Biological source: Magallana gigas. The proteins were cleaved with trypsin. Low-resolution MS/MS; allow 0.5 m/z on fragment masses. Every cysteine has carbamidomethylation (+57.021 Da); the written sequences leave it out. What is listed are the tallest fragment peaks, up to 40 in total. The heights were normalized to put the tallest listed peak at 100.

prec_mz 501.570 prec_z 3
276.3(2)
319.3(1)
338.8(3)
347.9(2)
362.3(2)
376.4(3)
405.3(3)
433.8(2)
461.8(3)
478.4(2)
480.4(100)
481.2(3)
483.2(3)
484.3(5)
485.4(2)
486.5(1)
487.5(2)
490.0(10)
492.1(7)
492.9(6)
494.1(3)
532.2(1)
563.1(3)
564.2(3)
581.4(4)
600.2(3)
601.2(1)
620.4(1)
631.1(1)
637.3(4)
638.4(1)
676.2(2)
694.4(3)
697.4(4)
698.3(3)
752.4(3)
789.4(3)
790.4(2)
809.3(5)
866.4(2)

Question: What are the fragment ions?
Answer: 405.3 -> y7^2; 433.8 -> b8^2; 461.8 -> y8^2; 490.0 -> y4; 581.4 -> b5; 637.3 -> y5; 638.4 -> y5 M+1; 752.4 -> y6; 809.3 -> y7; 866.4 -> b8

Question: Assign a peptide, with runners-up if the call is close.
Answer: DHQISLGDFPDMK
Chance of being right: 0.99

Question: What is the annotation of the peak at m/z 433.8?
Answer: For m/z 433.8, the assignment is b8^2: the first 8 residues (DHQISLGD), charge 2+.